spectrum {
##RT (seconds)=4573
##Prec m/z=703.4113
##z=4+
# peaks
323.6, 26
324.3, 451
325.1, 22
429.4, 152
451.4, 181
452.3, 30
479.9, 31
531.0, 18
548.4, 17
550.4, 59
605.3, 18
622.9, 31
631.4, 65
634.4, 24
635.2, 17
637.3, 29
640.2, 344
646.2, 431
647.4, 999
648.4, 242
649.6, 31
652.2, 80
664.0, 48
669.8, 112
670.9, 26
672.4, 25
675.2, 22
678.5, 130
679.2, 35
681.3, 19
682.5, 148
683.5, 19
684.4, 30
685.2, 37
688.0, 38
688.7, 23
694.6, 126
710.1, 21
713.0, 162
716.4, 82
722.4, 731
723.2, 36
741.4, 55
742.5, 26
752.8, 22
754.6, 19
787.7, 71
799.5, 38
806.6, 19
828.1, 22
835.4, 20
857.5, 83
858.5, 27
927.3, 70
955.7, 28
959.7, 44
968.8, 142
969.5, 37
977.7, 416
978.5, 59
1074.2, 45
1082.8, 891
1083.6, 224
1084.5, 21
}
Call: [+304.2071]-LLHYLGHVM[+15.9949]VNGPTTPIPVK[+304.2071]
How sure: 0.98
Modified residues: a TMTpro tag on the N-terminus, oxidation on M9 and a TMTpro tag on K20; Molecular formula: C118[13C]14H214N28[15N]4O32S; Calculated mass: 2809.6174 Da; Precursor error: -0.5 ppm; Share of listed intensity explained: 65%; Cleavages seen: 5 of 19; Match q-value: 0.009; Source protein: Pyruvate carboxylase, mitochondrial (PC, P11498); Residues: 500-519; Protein's organism: Homo sapiens; Measured neutral mass: 2809.616 Da; Residues the ladder does not order: L1-N11, G12-T15, P16-I17
Ion assignments: 647.4 -> y3, 1082.8 -> b17^2, 722.4 -> b17^3, 324.3 -> y3^2, 977.7 -> b15^2, 640.2 -> a3, 648.4 -> y3+i, 451.4 -> y1, 429.4 -> y5^2, 968.8 -> b15-H2O^2, 857.5 -> y5, 652.2 -> b15^3, 550.4 -> y2, 799.5 -> b11^2, 452.3 -> y1+i, 858.5 -> y5+i

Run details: The sample was taken from Homo sapiens. The sample: strain: neuroblastoma cell line expressing inducible ALK-BirA*; material: cells; extract: streptavidin pull-down of biotinylated proteins. The peptides come from proteins digested with trypsin. Spectra were recorded on Orbitrap Fusion Lumos using CID fragmentation. The fragment scans are low resolution (about ±0.5 m/z).